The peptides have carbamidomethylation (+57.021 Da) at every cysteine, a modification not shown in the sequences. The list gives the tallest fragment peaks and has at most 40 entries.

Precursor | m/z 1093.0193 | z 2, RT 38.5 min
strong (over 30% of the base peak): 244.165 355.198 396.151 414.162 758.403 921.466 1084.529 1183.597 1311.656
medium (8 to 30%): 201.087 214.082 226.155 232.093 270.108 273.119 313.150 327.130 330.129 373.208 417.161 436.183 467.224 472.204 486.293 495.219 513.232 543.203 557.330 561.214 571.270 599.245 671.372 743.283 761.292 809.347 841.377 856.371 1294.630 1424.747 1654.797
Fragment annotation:
mz,ion
244.165,y(2) +PK
373.208,y(3) +E
486.293,y(4) +I
557.330,y(5) +A
671.372,y(6) +N
758.403,y(7) +S
921.466,y(8) +Y
1084.529,y(9) +Y
1183.597,y(10) +V
1311.656,y(11) +Q
1424.747,y(12) +I
1654.797,y(14) +DD
201.087,b(2) +EA
761.292,b(8)
226.155,y(2)-H2O
355.198,y(3)-H2O
1294.630,y(11)-NH3
270.108,b(3)-H2O
327.130,b(4)-H2O
414.162,b(5)-H2O
513.232,b(6)-H2O
743.283,b(8)-H2O
856.371,b(9)-H2O
214.082,int SGS-H2O
232.093,int SGS
273.119,int SNA
330.129,int VDD
417.161,int SVDD
436.183,int YSNA
472.204,int DDIQ
Potential peptides:
* EASGSVDDIQVYYSNAIEPK (prob. 99%)
Formula: C95H145N23O36
Share of listed intensity explained: 83%
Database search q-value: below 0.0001

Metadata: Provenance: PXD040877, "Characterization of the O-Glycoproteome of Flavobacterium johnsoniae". The specimen is from Flavobacterium johnsoniae UW101. The sample: strain: UW101; extract: SDS-PAGE gel bands, trypsin digest. The proteins were cleaved with trypsin. The spectra were recorded on Orbitrap Fusion Lumos.